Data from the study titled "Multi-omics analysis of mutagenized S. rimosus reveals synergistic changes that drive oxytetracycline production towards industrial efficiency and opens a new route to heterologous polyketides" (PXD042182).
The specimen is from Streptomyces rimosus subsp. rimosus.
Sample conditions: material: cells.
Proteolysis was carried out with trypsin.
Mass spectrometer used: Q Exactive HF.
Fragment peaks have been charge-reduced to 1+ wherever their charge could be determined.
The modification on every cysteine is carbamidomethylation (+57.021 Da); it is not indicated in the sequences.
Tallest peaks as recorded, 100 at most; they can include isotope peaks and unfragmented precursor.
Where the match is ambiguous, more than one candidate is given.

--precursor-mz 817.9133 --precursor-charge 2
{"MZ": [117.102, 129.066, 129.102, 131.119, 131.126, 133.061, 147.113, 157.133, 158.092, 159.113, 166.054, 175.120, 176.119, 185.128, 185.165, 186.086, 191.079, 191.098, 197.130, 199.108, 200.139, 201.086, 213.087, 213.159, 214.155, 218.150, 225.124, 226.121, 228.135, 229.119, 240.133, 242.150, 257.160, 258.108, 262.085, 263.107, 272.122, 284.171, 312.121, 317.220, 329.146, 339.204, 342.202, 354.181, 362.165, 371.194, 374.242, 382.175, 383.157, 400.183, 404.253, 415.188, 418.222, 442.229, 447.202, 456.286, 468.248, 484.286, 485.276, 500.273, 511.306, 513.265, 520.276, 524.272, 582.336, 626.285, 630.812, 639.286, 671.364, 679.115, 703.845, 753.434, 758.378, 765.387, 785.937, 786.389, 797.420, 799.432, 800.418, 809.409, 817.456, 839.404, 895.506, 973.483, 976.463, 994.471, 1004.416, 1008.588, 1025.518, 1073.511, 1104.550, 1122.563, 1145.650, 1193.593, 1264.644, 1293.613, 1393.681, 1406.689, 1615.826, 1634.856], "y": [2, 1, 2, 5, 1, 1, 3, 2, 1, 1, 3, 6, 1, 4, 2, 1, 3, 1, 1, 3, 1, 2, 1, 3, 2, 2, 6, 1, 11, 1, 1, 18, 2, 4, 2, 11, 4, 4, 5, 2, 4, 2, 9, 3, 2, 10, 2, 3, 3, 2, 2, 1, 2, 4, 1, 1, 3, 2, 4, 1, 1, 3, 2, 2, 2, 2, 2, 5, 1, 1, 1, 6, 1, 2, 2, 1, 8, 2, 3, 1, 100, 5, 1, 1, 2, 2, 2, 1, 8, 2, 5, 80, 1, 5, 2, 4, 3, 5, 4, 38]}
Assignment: LQEAAPPMPTDTVHK (99%)
Formula: C71H115N19O23S; Matched intensity: 36%; Backbone bonds with an ion: 9 of 14; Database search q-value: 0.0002; Precursor neutral mass: 1633.812 Da; Order not fixed by the main ion series: L1-Q2, P7-M8, P9-D11, T12-V13
Peaks accounted for:
129.10	y1-H2O
147.11	y1
214.16	a2
225.12	b2-NH3
240.13	internal-AAP
242.15	b2
272.12	internal-EAA
284.17	y2
329.15	internal-QEA
371.19	b3
400.18	internal-QEAA
442.23	b4
484.29	y4
513.27	b5
639.29	internal-PPMPTD
797.42	y7
809.41	precursor-NH3^2
1025.52	y9
1104.55	y10-H2O
1122.56	y10
1193.59	y11
1264.64	y12
1393.68	y13